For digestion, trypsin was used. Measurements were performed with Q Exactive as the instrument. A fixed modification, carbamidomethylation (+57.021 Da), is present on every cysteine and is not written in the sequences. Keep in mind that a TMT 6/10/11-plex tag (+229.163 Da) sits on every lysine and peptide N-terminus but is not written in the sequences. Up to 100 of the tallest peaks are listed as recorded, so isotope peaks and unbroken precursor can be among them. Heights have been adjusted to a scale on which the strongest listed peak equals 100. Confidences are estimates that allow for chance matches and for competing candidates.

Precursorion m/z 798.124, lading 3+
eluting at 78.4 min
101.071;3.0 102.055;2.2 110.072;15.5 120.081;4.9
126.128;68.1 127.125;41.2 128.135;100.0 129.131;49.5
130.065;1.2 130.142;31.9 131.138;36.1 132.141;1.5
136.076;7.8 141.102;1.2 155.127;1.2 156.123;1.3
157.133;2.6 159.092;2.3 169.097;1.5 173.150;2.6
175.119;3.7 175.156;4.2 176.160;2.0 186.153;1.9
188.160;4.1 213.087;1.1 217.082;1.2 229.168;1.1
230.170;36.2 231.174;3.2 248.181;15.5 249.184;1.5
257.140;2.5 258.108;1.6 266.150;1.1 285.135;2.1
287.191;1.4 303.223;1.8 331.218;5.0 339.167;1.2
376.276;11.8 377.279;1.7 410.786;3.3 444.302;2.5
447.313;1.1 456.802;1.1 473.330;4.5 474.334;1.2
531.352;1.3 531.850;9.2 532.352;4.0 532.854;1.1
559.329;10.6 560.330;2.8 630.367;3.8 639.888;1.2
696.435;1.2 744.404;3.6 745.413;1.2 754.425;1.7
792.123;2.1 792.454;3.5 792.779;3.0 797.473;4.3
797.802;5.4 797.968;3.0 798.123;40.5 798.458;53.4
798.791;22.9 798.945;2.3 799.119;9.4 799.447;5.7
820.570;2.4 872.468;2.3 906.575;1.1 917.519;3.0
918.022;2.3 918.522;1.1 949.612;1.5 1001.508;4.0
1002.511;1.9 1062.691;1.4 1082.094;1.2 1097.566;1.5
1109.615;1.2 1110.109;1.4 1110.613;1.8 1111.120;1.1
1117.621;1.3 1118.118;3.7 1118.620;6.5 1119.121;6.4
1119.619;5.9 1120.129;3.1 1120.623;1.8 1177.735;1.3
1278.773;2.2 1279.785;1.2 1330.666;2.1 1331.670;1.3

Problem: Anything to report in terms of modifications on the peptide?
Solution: No.

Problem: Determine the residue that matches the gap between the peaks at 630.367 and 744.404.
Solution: Observed 114.037, residue mass 114.043, matched to asparagine (N).

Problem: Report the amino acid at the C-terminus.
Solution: K, lysine.

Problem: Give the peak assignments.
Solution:
- 376.276: y1
- 820.570: y3
- 410.786: y3 2+
- 949.612: y4
- 1062.691: y5
- 531.850: y5 2+
- 1177.735: y6
- 1278.773: y7
- 639.888: y7 2+
- 696.435: y8 2+
- 917.519: y12 2+
- 331.218: b1
- 444.302: b2
- 559.329: b3
- 630.367: b4
- 744.404: b5
- 872.468: b6
- 1001.508: b7
- 1330.666: b10
- 1097.566: b8-NH3
- 303.223: a1
- 792.123: precursor-H2O 3+
- 792.454: precursor-NH3 3+
- 798.123: precursor 3+
- 101.071: imm. Q
- 102.055: imm. E
- 230.170: tag ion
- 126.128: tag reporter
- 127.125: tag reporter
- 128.135: tag reporter
- 129.131: tag reporter
- 130.142: tag reporter
- 131.138: tag reporter
- 132.141: tag reporter M+1
- 231.174: tag ion M+1
- 377.279: y1 M+1
- 532.352: y5 2+ M+1
- 532.854: y5 2+ M+2
- 560.330: b3 M+1
- 745.413: b5 M+1
- 798.458: precursor 3+ M+1
- 798.791: precursor 3+ M+2
- 799.119: precursor 3+ M+3
- 918.022: y12 2+ M+1
- 918.522: y12 2+ M+2
- 1002.511: b7 M+1
- 1279.785: y7 M+1
- 1331.670: b10 M+1

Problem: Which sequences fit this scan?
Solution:
1) TLDANQEITDLESKK - 0.99

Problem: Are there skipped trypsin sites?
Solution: The enzyme failed to cut after K14, giving a count of 1.

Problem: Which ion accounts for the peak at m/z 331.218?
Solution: m/z 331.218 = b1; the first residue (T), charge 1+.

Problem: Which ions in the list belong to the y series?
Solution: y1, y3, y4, y5, y6, y7, y8 and y12.

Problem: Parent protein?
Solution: Complement component 5 (C5, A0A0F6QMJ3), residues 394 to 408.